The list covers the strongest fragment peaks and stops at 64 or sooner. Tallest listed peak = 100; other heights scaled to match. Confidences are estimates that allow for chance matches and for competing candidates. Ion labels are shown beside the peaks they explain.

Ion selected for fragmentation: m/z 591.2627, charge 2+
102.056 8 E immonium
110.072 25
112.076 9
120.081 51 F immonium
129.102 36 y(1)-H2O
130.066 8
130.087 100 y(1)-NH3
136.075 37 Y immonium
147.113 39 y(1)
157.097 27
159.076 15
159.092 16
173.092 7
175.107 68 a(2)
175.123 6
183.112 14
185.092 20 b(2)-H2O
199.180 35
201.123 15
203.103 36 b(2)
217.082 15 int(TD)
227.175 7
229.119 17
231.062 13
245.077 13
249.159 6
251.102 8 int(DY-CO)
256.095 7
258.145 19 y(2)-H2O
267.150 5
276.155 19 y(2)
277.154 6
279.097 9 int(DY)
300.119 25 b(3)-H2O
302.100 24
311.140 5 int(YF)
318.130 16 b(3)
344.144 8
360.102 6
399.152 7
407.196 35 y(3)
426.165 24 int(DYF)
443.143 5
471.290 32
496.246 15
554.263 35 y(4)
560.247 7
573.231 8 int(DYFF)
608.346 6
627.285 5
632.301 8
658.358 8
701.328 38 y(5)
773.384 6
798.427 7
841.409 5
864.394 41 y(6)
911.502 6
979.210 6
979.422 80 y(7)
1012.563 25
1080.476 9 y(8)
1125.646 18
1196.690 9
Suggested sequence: TTDYFFMEK - 99%
Modified residues: none; Molecular formula: C55H76N10O17S; Calculated monoisotopic mass: 1180.5111 Da; Intensity explained: 63%; Bonds covered: 8 of 8; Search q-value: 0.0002; Precursor neutral mass: 1180.511 Da; Order taken from the database: none

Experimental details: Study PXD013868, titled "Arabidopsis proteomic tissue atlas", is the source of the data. The material is from Arabidopsis thaliana. The peptides come from proteins digested with trypsin. Acquired on Q Exactive HF with HCD.